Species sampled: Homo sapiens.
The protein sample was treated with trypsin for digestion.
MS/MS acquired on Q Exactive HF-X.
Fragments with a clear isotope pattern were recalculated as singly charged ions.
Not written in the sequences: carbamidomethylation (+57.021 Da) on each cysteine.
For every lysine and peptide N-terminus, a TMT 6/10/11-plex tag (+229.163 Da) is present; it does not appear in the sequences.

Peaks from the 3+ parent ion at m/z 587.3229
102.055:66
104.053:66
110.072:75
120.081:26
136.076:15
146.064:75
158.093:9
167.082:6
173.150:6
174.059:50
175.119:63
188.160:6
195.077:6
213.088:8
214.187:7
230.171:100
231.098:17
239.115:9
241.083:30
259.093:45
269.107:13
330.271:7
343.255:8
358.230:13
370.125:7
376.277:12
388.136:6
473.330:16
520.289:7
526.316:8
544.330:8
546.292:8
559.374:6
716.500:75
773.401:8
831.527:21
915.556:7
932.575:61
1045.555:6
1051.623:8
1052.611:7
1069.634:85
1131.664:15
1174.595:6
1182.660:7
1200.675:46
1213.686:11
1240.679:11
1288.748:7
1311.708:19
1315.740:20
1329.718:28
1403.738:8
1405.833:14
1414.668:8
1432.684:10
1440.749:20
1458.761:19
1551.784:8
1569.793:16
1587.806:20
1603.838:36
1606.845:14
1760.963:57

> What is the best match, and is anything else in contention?
QMGYSSKPTFR
Confidence: secure, 99%
Other possibilities: nothing close

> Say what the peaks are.
230.171: whole tag | 104.053: M immonium | 175.119: y1 | 120.081: F immonium | 136.076: Y immonium | 358.230: b1 | 1240.679: b7 | 158.093: y1-17 | 546.292: b3 | 520.289: y4

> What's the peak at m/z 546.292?
The annotation at m/z 546.292 is b3, which stands for the first 3 residues (QMG), charge 1+.

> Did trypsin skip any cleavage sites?
Zero missed sites.